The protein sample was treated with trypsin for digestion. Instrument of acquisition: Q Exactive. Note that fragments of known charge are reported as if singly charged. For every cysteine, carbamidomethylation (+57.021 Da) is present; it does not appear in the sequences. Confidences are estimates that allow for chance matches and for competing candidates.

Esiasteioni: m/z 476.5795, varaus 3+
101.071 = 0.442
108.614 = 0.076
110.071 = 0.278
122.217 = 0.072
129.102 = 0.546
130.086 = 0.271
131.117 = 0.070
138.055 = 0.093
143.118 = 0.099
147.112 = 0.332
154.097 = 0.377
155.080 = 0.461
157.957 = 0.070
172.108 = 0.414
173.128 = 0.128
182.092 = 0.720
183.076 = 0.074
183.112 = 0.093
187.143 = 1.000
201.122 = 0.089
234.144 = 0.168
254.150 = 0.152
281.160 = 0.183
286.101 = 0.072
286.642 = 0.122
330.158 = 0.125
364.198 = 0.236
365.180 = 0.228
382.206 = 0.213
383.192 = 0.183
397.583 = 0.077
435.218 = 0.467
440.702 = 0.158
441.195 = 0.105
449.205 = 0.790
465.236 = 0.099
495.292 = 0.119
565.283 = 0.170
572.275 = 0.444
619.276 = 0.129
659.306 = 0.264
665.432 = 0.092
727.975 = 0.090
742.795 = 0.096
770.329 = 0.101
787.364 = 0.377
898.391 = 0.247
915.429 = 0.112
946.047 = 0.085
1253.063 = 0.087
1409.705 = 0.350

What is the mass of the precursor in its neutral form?
Multiplying (m/z − 1.00728) by 3 gives a neutral mass of 1426.717 Da.

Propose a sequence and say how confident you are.
QAVTIQQSHGGSSK, very high

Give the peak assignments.
101.071 → a1
110.071 → imm(H)
129.102 → y1-H2O
130.086 → y1-NH3
147.112 → y1
172.108 → a2
173.128 → int. VT-CO
182.092 → b2-H2O
183.076 → b2-NH3
183.112 → int. VT-H2O
201.122 → int. VT
234.144 → y2
281.160 → b3-H2O
286.642 → y6^2
330.158 → y7^2
382.206 → b4-H2O
383.192 → b4-NH3
435.218 → y5
449.205 → y9-H2O^2
495.292 → b5-H2O
565.283 → y11^2
572.275 → y6
659.306 → y7
787.364 → y8
898.391 → y9-NH3
915.429 → y9

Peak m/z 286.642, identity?
Peak m/z 286.642 -> y6^2: the last 6 residues (HGGSSK), charge 2+.